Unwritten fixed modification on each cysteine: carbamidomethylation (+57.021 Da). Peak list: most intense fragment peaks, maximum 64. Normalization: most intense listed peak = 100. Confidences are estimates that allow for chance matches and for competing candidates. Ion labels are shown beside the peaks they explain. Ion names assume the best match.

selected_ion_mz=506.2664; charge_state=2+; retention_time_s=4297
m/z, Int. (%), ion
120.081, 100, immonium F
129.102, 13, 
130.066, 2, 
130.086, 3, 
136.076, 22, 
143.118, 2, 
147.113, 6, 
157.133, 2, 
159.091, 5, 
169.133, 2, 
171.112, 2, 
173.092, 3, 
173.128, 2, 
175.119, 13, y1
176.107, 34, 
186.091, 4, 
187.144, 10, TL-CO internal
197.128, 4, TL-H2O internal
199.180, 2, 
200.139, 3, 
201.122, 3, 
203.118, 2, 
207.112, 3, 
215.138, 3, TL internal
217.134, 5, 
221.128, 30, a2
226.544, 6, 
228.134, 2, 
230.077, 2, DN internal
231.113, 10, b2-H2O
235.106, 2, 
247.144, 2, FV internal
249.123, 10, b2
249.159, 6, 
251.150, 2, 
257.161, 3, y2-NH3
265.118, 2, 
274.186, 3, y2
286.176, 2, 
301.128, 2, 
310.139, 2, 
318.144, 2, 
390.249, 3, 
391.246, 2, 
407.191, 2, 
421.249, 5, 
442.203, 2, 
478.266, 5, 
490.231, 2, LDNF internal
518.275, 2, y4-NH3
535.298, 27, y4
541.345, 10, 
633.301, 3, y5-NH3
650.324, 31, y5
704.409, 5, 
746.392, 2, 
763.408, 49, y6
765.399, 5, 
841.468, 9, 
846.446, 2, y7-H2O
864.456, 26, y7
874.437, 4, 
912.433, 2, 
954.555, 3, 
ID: FTLDNFVR, confident
Chemical formula: C47H70N12O13; Calculated mass: 1010.5185 Da; Mass error: -0.3 ppm; Matched intensity: 62%; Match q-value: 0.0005; From protein: Carbohydrate ABC transporter membrane protein 2, CUT1 family (Ferpe_0441, H9UAN8); Residues: 69-76; Taxon: Fervidobacterium pennivorans; Observed mass: 1010.518 Da; Order not fixed by the main ion series: N5-F6
Probably mixed in: IYTALIHYPVLGR [z=3] - 541.345: y5; 704.409: y6; 841.468: y7; 954.555: y8

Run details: Taxonomy: Fervidobacterium pennivorans DSM 9078. Sample details: strain: DSM 9078; genome: CP003260. Cleaved with trypsin. Acquisition was done on Orbitrap Exploris 480.